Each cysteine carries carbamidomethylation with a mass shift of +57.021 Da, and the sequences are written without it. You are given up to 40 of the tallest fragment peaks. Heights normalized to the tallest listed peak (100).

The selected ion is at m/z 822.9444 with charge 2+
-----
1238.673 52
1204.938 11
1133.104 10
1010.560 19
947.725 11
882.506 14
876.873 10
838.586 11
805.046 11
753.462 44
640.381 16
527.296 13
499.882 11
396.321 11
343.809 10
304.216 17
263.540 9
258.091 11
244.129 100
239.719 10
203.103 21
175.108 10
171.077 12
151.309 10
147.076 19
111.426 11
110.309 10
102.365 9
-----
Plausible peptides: {"RIQEIIEQLDVTTS": "90%"}
Mods: none
Backbone bonds with an ion: 6 of 13
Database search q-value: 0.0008
Assigned peaks: b4 (527.296), b5 (640.381), b6 (753.462), b7 (882.506), b8 (1010.560), b10 (1238.673)

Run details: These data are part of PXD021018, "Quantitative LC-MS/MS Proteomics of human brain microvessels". Organism(s): Homo sapiens. Sample details: material: brain microvessels; extract: tryptic peptides (FASP). Enzyme used for proteolysis: trypsin. Data were collected with HCD fragmentation on Q Exactive HF.